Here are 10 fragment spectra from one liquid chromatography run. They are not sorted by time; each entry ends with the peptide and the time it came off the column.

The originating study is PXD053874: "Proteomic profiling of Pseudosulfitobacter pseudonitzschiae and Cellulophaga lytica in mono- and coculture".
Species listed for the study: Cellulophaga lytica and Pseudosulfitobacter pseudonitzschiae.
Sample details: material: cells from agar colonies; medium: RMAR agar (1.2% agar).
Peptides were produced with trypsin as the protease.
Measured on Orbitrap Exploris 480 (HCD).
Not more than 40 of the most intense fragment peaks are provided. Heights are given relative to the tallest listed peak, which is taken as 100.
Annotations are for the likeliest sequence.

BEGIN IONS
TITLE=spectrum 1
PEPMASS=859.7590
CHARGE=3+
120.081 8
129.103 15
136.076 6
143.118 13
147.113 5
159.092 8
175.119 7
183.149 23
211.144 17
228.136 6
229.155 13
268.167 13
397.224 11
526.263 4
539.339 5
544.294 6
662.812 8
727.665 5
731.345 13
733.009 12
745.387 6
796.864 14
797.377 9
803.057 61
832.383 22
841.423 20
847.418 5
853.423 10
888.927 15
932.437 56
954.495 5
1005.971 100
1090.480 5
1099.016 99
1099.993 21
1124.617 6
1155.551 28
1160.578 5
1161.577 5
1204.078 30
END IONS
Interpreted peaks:
* 120.08 = imm(F)
* 136.08 = imm(Y)
* 143.12 = a2
* 159.09 = imm(W)
* 175.12 = y1
* 183.15 = int(LP-CO)
* 211.14 = int(LP)
* 268.17 = b3
* 397.22 = int(PLW)
* 526.26 = y8++
* 544.29 = int(PLWF)
* 662.81 = y11++
* 731.35 = y12++
* 796.86 = y13++
* 803.06 = y20+++
* 832.38 = y14++
* 888.93 = y15++
* 932.44 = y16++
* 1005.97 = y17++
* 1090.48 = y18-NH3++
* 1099.02 = y18++
* 1155.55 = y19++
* 1204.08 = y20++
Candidate: GLPLWFSLAMHGTDRYEEAVER
Posterior probability: 99%
Other candidates: none close
Retention time: 43.4 min

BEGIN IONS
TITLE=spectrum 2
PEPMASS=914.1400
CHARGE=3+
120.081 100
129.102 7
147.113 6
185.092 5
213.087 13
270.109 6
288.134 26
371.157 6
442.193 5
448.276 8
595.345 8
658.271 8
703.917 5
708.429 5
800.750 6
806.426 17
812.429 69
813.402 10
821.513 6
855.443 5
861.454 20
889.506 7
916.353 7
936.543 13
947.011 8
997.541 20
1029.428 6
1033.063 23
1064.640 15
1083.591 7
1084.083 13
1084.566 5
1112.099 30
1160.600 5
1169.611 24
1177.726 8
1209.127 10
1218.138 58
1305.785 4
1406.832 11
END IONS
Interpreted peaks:
* 120.08 = imm(F)
* 129.10 = y1-H2O
* 147.11 = y1
* 185.09 = int(PD-CO)
* 213.09 = int(PD)
* 270.11 = int(PDG)
* 288.13 = b3-H2O
* 371.16 = int(PDGT)
* 442.19 = int(PDGTA)
* 448.28 = y4
* 595.35 = y5
* 703.92 = y12++
* 708.43 = y6
* 812.43 = y22+++
* 821.51 = y7
* 861.45 = y23+++
* 889.51 = y15++
* 936.54 = y8
* 947.01 = y16++
* 997.54 = y17++
* 1033.06 = y18++
* 1064.64 = y9
* 1083.59 = y19++
* 1112.10 = y20++
* 1160.60 = y21-H2O++
* 1169.61 = y21++
* 1177.73 = y10
* 1209.13 = y22-H2O++
* 1218.14 = y22++
* 1305.79 = y11
* 1406.83 = y12
Candidate: GTFPDGTATDEEITQIKDLLFSTLK
Posterior probability: 99%
Other candidates: none close
Retention time: 56.2 min

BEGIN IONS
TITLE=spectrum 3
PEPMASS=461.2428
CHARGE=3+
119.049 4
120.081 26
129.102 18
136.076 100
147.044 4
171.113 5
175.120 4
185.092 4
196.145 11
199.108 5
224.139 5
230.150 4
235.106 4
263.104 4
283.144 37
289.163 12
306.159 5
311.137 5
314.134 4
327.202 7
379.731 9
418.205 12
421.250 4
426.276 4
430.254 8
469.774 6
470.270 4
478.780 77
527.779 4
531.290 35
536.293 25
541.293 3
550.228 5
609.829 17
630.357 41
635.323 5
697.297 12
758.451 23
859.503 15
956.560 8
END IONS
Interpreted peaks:
* 120.08 = imm(F)
* 136.08 = imm(Y)
* 171.11 = int(PT-CO)
* 175.12 = y1
* 199.11 = int(PT)
* 230.15 = int(TK)
* 235.11 = int(FD-CO)
* 263.10 = int(FD)
* 283.14 = a2
* 289.16 = y2
* 311.14 = b2
* 314.13 = int(DPT)
* 327.20 = int(PTK)
* 379.73 = y6++
* 418.21 = y3
* 421.25 = y7-H2O++
* 430.25 = y7++
* 469.77 = y8-H2O++
* 470.27 = y8-NH3++
* 478.78 = y8++
* 527.78 = y9-NH3++
* 531.29 = y4
* 536.29 = y9++
* 609.83 = y10++
* 630.36 = y5
* 758.45 = y6
* 859.50 = y7
* 956.56 = y8
Candidate: YFDPTKVLENR
Posterior probability: 99%
Other candidates: none close
Retention time: 30.8 min

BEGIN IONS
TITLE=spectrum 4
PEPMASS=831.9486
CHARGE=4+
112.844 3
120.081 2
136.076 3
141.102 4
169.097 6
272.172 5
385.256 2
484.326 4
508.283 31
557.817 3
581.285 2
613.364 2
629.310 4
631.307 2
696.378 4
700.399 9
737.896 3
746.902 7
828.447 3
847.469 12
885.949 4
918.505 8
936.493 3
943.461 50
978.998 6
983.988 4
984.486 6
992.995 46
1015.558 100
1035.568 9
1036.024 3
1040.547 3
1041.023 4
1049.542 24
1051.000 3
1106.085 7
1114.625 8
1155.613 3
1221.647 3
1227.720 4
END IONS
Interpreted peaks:
* 120.08 = imm(F)
* 136.08 = imm(Y)
* 141.10 = int(PA-CO)
* 169.10 = int(PA)
* 272.17 = y2
* 385.26 = y3
* 484.33 = y4
* 508.28 = y9++
* 557.82 = y10++
* 581.29 = b5
* 613.36 = y5
* 629.31 = b17+++
* 631.31 = int(PAFSEV)
* 696.38 = b13++
* 700.40 = y6
* 737.90 = b14-H2O++
* 746.90 = b14++
* 847.47 = y7
* 885.95 = b16++
* 918.51 = y8
* 943.46 = b17++
* 983.99 = b18-H2O++
* 984.49 = b18-NH3++
* 993.00 = b18++
* 1015.56 = y9
* 1035.57 = b9
* 1041.02 = b19-NH3++
* 1049.54 = b19++
* 1106.09 = b20++
* 1114.63 = y10
* 1155.61 = b21++
* 1221.65 = b11
* 1227.72 = y11
Candidate: MQAHLNKIVGEGLTYDDVLLVPAFSEVLPR
Posterior probability: 99%
Other candidates: none close
Retention time: 46.8 min

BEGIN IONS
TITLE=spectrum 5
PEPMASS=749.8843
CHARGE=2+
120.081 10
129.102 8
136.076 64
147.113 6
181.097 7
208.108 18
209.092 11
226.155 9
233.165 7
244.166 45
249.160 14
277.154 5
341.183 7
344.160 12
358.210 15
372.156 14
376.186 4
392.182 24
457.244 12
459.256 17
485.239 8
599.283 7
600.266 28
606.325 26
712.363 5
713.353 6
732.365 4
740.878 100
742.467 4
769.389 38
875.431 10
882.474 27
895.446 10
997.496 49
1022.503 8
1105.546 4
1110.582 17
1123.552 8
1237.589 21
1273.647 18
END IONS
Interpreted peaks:
* 120.08 = imm(F)
* 129.10 = y1-H2O
* 136.08 = imm(Y)
* 147.11 = y1
* 208.11 = b2-H2O
* 209.09 = b2-NH3
* 226.16 = y2-H2O
* 244.17 = y2
* 249.16 = int(YL-CO)
* 277.15 = int(YL)
* 341.18 = y3-NH3
* 358.21 = y3
* 372.16 = b3-NH3
* 392.18 = int(YLD)
* 459.26 = y4
* 485.24 = b4-NH3
* 599.28 = b5-H2O
* 600.27 = b5-NH3
* 606.33 = y5
* 712.36 = b6-H2O
* 713.35 = b6-NH3
* 740.88 = parent-H2O++
* 769.39 = y6
* 875.43 = b7-H2O
* 882.47 = y7
* 997.50 = y8
* 1022.50 = b8-H2O
* 1110.58 = y9
* 1123.55 = b9-H2O
* 1237.59 = b10-H2O
* 1273.65 = y10
Candidate: QPYLDLYFTNPK
Posterior probability: 99%
Other candidates: none close
Retention time: 36.9 min

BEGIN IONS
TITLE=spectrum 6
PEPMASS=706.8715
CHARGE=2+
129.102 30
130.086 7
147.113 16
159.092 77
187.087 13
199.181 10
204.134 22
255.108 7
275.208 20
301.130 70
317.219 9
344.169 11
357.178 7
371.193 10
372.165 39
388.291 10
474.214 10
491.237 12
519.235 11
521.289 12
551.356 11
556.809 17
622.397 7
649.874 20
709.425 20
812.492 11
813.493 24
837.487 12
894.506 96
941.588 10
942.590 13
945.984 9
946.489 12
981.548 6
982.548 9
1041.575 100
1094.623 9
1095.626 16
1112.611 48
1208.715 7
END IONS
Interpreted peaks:
* 129.10 = y1-H2O
* 130.09 = y1-NH3
* 147.11 = y1
* 159.09 = imm(W)
* 275.21 = y2
* 301.13 = b3
* 344.17 = a4
* 372.17 = b4
* 388.29 = y3
* 491.24 = a5
* 519.24 = b5
* 521.29 = y9++
* 551.36 = y4
* 556.81 = y10++
* 622.40 = y5
* 709.43 = y6
* 837.49 = y7
* 894.51 = y8
* 1041.58 = y9
* 1112.61 = y10
Candidate: GGWAFGQSAYIKK
Posterior probability: 99%
Other candidates: none close
Retention time: 27.0 min

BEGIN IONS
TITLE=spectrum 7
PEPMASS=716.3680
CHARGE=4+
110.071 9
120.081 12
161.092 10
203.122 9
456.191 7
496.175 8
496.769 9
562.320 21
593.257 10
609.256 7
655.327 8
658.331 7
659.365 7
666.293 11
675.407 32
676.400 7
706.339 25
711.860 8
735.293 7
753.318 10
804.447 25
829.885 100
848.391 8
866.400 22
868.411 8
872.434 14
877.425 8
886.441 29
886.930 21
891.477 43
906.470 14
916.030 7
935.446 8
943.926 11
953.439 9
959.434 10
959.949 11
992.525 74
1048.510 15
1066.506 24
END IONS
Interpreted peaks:
* 110.07 = imm(H)
* 120.08 = imm(F)
* 496.18 = b5
* 496.77 = y9++
* 562.32 = y5
* 609.26 = b6
* 655.33 = b13++
* 666.29 = b7
* 675.41 = y6
* 711.86 = parent-H2O++++
* 735.29 = b8-H2O
* 753.32 = b8
* 804.45 = y7
* 829.89 = b16++
* 848.39 = b9-H2O
* 866.40 = b9
* 868.41 = b25+++
* 877.43 = b17-H2O++
* 886.44 = b17++
* 891.48 = y8
* 953.44 = b10
* 992.53 = y9
* 1048.51 = b11-H2O
* 1066.51 = b11
Candidate: HGGEDLGSISIKDFSDLVTSEINSTLK
Posterior probability: 99%
Other candidates: none close
Retention time: 52.6 min

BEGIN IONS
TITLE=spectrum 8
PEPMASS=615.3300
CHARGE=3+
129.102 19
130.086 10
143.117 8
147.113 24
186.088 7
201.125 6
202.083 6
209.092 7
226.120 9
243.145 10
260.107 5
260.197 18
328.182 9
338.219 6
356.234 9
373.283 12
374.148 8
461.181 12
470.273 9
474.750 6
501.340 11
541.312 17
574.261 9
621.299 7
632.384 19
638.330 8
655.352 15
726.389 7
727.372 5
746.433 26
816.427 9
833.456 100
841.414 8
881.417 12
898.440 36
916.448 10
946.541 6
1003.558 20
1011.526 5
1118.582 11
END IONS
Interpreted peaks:
* 129.10 = y1-H2O
* 130.09 = y1-NH3
* 147.11 = y1
* 186.09 = int(NA)
* 201.13 = int(LS)
* 202.08 = int(SN)
* 226.12 = b2-NH3
* 243.15 = b2
* 260.11 = int(MQ)
* 260.20 = y2
* 328.18 = b6++
* 338.22 = b3-H2O
* 356.23 = b3
* 373.28 = y3
* 374.15 = int(NMQ)
* 461.18 = int(SNMQ)
* 470.27 = b4
* 501.34 = y4
* 541.31 = b5
* 632.38 = y5
* 638.33 = b6-NH3
* 655.35 = b6
* 726.39 = b7
* 746.43 = y6
* 816.43 = y7-NH3
* 833.46 = y7
* 841.41 = b8
* 881.42 = b9-NH3
* 898.44 = b9
* 946.54 = y8
* 1003.56 = y9
* 1011.53 = b10
* 1118.58 = y10
Candidate: NKLNANADGLSNMQILK
Posterior probability: 99%
Other candidates: none close
Retention time: 27.8 min

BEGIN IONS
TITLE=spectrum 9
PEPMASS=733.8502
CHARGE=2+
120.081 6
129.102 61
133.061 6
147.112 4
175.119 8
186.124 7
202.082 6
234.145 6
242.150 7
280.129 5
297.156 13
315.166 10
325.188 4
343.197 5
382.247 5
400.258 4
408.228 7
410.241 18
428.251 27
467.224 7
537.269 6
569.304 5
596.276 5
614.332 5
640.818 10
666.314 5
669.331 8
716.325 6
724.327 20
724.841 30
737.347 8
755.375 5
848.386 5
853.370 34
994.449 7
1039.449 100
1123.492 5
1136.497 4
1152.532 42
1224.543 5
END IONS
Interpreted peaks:
* 175.12 = y1
* 186.12 = int(GK)
* 297.16 = b3-H2O
* 315.17 = b3
* 400.26 = a4
* 410.24 = b4-H2O
* 428.25 = b4
* 467.22 = y3
* 614.33 = b5
* 640.82 = y9++
* 669.33 = y10++
* 724.33 = y5
* 724.84 = parent-H2O++
* 853.37 = y6
* 1039.45 = y7
* 1152.53 = y8
Candidate: EGKIWEQEYER
Posterior probability: 99%
Other candidates: none close
Retention time: 20.9 min

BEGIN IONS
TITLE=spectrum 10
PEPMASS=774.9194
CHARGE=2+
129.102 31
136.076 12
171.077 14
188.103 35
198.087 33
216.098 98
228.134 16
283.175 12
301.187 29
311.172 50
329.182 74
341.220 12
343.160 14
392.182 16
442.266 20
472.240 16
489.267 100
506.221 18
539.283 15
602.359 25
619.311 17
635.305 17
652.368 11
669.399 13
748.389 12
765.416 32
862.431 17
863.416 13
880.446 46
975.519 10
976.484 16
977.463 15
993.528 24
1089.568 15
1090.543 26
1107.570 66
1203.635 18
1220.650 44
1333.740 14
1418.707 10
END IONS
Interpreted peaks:
* 136.08 = imm(Y)
* 188.10 = a2
* 198.09 = b2-H2O
* 216.10 = b2
* 228.13 = y2-H2O
* 301.19 = a3
* 311.17 = b3-H2O
* 329.18 = b3
* 341.22 = int(LLN)
* 343.16 = y3-H2O
* 392.18 = int(LDY)
* 442.27 = b4
* 472.24 = y4-NH3
* 489.27 = y4
* 539.28 = b5-NH3
* 602.36 = y5
* 652.37 = b6-NH3
* 669.40 = b6
* 748.39 = y6-NH3
* 765.42 = y6
* 862.43 = y7-H2O
* 863.42 = y7-NH3
* 880.45 = y7
* 975.52 = y8-H2O
* 993.53 = y8
* 1089.57 = y9-H2O
* 1090.54 = y9-NH3
* 1107.57 = y9
* 1203.64 = y10-NH3
* 1220.65 = y10
* 1333.74 = y11
Candidate: NTLLNLDYIKDNL
Posterior probability: 99%
Other candidates: none close
Retention time: 43.2 min